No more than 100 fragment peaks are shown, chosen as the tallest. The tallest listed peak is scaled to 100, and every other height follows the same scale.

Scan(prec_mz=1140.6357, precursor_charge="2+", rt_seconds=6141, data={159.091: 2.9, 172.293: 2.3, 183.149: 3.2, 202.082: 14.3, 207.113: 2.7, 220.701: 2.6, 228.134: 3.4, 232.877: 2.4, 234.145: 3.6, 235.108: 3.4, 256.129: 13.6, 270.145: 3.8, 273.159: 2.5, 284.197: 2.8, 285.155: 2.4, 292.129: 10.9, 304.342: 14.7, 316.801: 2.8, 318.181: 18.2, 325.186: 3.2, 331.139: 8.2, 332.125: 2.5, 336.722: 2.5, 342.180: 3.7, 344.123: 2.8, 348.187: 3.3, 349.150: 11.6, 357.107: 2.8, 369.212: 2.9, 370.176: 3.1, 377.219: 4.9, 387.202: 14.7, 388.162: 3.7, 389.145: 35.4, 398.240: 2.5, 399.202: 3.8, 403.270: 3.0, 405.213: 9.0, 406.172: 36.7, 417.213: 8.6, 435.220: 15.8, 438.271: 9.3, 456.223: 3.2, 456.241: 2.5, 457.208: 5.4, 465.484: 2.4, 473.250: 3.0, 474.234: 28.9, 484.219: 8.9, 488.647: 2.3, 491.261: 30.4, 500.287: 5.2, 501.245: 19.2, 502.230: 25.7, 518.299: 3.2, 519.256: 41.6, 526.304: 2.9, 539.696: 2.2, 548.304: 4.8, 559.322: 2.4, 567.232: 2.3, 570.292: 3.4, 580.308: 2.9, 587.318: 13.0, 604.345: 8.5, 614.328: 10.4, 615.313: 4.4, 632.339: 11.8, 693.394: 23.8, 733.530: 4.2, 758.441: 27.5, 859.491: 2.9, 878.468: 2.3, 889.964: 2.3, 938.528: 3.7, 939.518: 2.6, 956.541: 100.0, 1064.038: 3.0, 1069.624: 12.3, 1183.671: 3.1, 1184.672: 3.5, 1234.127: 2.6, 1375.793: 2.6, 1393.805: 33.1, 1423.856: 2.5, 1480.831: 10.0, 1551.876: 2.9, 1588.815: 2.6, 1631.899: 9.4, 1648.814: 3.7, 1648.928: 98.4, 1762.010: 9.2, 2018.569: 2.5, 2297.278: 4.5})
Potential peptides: {"NSFGLIPASPLNIPTPLLSNSK": "99%"}
Modified residues: none | Chemical formula: C104H170N26O31 | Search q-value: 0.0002 | Stretches of unproven order: N1-S2, P10-L11, P16-L17, S21-K22
Fragment assignments: 202.082 = b2; 207.113 = int. SF-CO; 228.134 = int. LN; 234.145 = y2; 235.108 = int. SF; 256.129 = int. PAS; 284.197 = int. GLI; 292.129 = int. SFG; 318.181 = int. FGL; 325.186 = int. PLN; 331.139 = b3-H2O; 332.125 = b3-NH3; 348.187 = y3; 349.150 = b3; 369.212 = int. IPAS; 388.162 = b4-H2O; 389.145 = b4-NH3; 405.213 = int. SFGL; 406.172 = b4; 417.213 = y4-H2O; 435.220 = y4; 438.271 = int. PLNI; 491.261 = a5; 501.245 = b5-H2O; 502.230 = b5-NH3; 519.256 = b5; 548.304 = y5; 580.308 = int. PASPLN; 604.345 = a6; 614.328 = b6-H2O; 615.313 = b6-NH3; 632.339 = b6; 758.441 = y7; 859.491 = y8; 938.528 = y9-H2O; 939.518 = y9-NH3; 956.541 = y9; 1069.624 = y10; 1183.671 = y11; 1184.672 = y11 iso1; 1375.793 = y13-H2O; 1393.805 = y13; 1480.831 = y14; 1551.876 = y15; 1631.899 = y16-NH3; 1648.928 = y16; 1762.010 = y17

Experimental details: For digestion, trypsin was used. The data come from Q Exactive.